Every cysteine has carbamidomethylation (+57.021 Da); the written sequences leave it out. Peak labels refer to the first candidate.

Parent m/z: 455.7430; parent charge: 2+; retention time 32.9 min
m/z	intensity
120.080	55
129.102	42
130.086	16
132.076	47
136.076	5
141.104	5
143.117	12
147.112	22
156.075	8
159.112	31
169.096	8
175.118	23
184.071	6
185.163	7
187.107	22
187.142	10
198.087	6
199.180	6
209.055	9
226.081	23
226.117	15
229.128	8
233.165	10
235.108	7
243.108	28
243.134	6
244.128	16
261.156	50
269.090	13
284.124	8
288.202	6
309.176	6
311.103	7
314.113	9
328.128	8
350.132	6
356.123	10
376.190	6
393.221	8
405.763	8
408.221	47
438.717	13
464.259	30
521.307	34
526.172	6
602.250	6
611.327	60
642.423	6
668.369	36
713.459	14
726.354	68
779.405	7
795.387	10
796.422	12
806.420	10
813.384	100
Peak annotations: {"147.112": "y(1)", "261.156": "y(2)", "408.221": "y(3)", "521.307": "y(4)", "668.369": "y(5)", "796.422": "y(6)", "243.108": "b(2)", "129.102": "y(1)-H2O", "130.086": "y(1)-NH3", "244.128": "y(2)-NH3", "779.405": "y(6)-NH3", "226.081": "b(2)-NH3", "120.080": "imm(F)"}
Match: NQFLFNK (very high)
Modified residues: none | Error: +0.7 ppm | Intensity explained: 37% | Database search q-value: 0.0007 | From protein: Histone-lysine N-methyltransferase met-2 (met-2, P34544) | Residues: 791-797 | Protein's organism: Caenorhabditis elegans | Observed mass: 909.471 Da | Order not shown by the fragments: none

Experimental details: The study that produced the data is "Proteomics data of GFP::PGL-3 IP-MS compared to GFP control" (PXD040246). Organism: Caenorhabditis elegans. Embryo extracts incubated with GFP-Trap beads, washed, boiled in SDS buffer, SDS-PAGE and in-gel digestion; nanoLC (C18, 73-min gradient) on Orbitrap Exploris 480 with FAIMS Pro (CV -45/-65), DDA, label-free quantification. Digestion of the proteins employed trypsin. Recorded with HCD fragmentation (instrument: Orbitrap Exploris 480).